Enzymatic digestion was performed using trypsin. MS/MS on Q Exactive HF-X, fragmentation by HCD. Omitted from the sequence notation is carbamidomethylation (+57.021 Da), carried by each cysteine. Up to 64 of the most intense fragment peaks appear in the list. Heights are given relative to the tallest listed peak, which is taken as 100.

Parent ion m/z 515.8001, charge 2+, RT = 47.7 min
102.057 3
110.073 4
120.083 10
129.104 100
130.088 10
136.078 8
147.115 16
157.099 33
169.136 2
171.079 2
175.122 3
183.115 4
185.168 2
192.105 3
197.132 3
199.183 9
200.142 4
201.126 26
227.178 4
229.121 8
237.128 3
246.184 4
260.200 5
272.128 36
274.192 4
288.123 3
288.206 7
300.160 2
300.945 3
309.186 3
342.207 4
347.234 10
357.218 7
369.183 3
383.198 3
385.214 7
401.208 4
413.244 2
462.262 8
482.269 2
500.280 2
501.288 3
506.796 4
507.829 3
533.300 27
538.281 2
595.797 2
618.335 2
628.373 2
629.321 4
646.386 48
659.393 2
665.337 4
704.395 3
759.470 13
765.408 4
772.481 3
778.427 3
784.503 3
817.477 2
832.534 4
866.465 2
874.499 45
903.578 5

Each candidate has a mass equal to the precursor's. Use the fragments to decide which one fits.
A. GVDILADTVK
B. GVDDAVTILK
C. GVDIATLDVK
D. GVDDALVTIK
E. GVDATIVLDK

A; GVDILADTVK.

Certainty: 99%
Ions assigned: 129.104 (a2); 646.386 (y6); 874.499 (y8); 272.128 (b3); 157.099 (b2); 533.300 (y5); 201.126 (int TV); 147.115 (y1); 759.470 (y7); 347.234 (y3); 130.088 (y1-NH3); 199.183 (int IL-CO); 229.121 (int DI); 462.262 (y4); 357.218 (a4); 385.214 (b4); 227.178 (int IL); 401.208 (int LADT); 246.184 (y2); 183.115 (int TV-H2O); 342.207 (int DIL); 506.796 (parent-H2O^2+); 288.123 (int ADT); 866.465 (b9-H2O); 413.244 (int DILA); 300.160 (int LAD); 628.373 (y6-H2O)